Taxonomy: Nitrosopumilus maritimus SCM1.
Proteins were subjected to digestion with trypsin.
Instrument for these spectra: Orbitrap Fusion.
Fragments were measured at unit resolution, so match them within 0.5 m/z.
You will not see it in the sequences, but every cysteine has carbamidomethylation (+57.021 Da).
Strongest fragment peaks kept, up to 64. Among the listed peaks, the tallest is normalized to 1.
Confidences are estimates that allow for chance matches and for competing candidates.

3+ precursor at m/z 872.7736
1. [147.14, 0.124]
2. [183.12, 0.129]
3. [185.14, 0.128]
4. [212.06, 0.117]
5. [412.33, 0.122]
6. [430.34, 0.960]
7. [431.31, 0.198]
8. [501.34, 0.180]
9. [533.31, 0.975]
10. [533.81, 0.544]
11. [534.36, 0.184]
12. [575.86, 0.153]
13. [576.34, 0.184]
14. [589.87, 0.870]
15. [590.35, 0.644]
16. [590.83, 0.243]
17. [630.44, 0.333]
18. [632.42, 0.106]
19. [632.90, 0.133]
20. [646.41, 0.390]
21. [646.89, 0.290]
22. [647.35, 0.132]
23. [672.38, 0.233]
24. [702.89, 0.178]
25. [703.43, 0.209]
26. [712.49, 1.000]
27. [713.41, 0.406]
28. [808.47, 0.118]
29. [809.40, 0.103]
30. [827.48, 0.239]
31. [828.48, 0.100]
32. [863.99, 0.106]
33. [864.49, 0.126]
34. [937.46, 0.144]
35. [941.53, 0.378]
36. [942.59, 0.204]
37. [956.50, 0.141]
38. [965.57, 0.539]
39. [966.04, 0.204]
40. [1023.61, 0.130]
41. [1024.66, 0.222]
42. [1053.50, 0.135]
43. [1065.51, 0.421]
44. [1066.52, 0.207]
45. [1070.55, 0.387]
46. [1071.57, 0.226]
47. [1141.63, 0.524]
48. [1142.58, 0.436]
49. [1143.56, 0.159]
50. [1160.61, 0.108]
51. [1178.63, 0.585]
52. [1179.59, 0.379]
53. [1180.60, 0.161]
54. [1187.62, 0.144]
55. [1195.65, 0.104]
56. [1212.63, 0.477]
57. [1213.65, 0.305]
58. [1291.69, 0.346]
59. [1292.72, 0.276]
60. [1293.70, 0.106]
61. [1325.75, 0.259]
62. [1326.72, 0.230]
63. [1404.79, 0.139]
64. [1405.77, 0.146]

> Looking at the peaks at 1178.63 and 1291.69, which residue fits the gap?
The gap comes to 113.06. The residue that fits is leucine or isoleucine (L/I), residue mass 113.08.

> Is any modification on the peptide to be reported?
No reportable modification.

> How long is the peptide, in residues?
It contains 24 residues.

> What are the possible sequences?
PIEEHMAEQLILAAENDPNAPSVK (0.99)

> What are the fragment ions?
147.14 (y1), 183.12 (a2), 412.33 (y4-H2O), 430.34 (y4), 431.31 (y4 isotope), 501.34 (y5), 533.31 (b9++), 589.87 (b10++), 646.41 (b11++), 702.89 (b12++), 712.49 (y7), 713.41 (y7 isotope), 808.47 (b7), 827.48 (y8), 828.48 (y8 isotope), 937.46 (b8), 941.53 (y9), 942.59 (y9 isotope), 1053.50 (y10-NH3), 1065.51 (b9), 1066.52 (b9 isotope), 1070.55 (y10), 1071.57 (y10 isotope), 1141.63 (y11), 1160.61 (b10-H2O), 1178.63 (b10), 1179.59 (b10 isotope), 1212.63 (y12), 1213.65 (y12 isotope), 1291.69 (b11), 1292.72 (b11 isotope), 1325.75 (y13), 1326.72 (y13 isotope), 1404.79 (b12), 1405.77 (b12 isotope)

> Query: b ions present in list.
b7, b8, b9, b10, b11 and b12.

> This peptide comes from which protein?
Small ribosomal subunit protein uS7 (rps7, A9A467), residues 163 to 186.

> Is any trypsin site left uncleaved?
None.